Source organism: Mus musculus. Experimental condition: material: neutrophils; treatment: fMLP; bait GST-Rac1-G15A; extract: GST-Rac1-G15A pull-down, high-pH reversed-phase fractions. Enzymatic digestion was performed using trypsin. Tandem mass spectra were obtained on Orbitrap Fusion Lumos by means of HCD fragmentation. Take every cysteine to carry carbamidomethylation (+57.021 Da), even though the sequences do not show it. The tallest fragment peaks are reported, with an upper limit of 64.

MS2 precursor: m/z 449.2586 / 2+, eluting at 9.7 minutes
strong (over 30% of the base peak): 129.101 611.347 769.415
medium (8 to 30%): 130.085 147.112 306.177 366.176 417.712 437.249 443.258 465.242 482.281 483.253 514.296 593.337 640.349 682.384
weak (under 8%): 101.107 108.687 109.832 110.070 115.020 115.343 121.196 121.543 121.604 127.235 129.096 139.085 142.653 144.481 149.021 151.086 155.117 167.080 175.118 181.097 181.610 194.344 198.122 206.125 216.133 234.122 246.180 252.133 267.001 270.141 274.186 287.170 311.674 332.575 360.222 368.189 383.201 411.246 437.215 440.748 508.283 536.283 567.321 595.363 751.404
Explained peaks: {"y7": 611.347, "y9": 769.415, "y1-H2O": 129.101, "y8": 682.384, "int(PAT[Dehydrated]GGV)": 465.242, "y5": 443.258, "y6": 514.296, "b5-H2O": 437.249, "y7-H2O": 593.337, "y1": 147.112, "y1-NH3": 130.085, "int(PAT[Dehydrated]GG)": 366.176, "y7^2": 306.177, "int(PAT[Dehydrated])": 252.133, "b9": 751.404, "y2": 246.180, "b2-H2O": 198.122, "b3": 287.170, "p-NH3^2": 440.748, "b2": 216.133, "y4": 360.222, "int(PAT[Dehydrated]-H2O)": 234.122, "a1": 101.107, "b3-NH3": 270.141}
Match: KSAPAT[Dehydrated]GGVK
Estimated confidence: strong, 90%
Next best: none close
Modifications: dehydration on T6 | Intensity explained: 72% | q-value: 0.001 | Measured neutral mass: 896.503 Da